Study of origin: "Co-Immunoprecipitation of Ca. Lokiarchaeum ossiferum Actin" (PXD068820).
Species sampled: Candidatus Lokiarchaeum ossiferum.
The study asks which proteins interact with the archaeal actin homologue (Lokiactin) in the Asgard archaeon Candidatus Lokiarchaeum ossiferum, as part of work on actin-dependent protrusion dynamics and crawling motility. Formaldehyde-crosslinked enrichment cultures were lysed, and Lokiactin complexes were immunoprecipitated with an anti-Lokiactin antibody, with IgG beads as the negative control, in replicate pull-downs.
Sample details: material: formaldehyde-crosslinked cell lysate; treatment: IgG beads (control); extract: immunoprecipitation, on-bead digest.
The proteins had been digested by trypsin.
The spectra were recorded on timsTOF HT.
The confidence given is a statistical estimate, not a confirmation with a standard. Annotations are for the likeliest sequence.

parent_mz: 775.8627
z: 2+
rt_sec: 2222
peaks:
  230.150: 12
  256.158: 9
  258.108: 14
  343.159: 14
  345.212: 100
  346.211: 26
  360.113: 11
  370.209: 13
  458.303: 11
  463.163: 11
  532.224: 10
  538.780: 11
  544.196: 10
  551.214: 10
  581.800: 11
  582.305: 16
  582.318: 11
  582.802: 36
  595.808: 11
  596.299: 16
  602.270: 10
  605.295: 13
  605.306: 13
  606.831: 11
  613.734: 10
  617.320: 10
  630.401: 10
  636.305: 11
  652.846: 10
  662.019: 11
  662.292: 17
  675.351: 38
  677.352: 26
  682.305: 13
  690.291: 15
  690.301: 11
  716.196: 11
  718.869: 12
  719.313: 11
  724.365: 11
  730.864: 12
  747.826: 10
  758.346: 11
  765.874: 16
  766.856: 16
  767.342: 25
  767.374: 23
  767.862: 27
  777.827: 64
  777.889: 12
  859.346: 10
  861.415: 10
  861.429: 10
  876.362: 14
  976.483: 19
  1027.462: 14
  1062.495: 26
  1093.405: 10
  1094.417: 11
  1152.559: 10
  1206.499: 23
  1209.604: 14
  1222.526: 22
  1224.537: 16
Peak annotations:
345.212 → y3 +PTK
458.303 → y4 +I
675.351 → y6 +GC[Carbamidomethyl]
861.429 → y7 +W
1062.495 → y9 +SN
1222.526 → y10 +C[Carbamidomethyl]
662.292 → y11^2+ +T
719.313 → y13^2+ +GG
690.291 → b7
876.362 → b8 +W
1093.405 → b10 +GC[Carbamidomethyl]
1206.499 → b11 +I
230.150 → y2-H2O
682.305 → y12-NH3^2+
859.346 → b8-NH3
766.856 → parent-H2O^2+
767.342 → parent-NH3^2+
1094.417 → b10 isotope
Leading candidate: LGGTC[Carbamidomethyl]SNWGC[Carbamidomethyl]IPTK
Estimated confidence: 99%
Intensity explained: 36% | Protein match: Dihydrolipoyl dehydrogenase (NEF87_001197, A0ABY6HN38) | Location: 42-55 | Species: Candidatus Lokiarchaeum | Observed mass: 1549.711 Da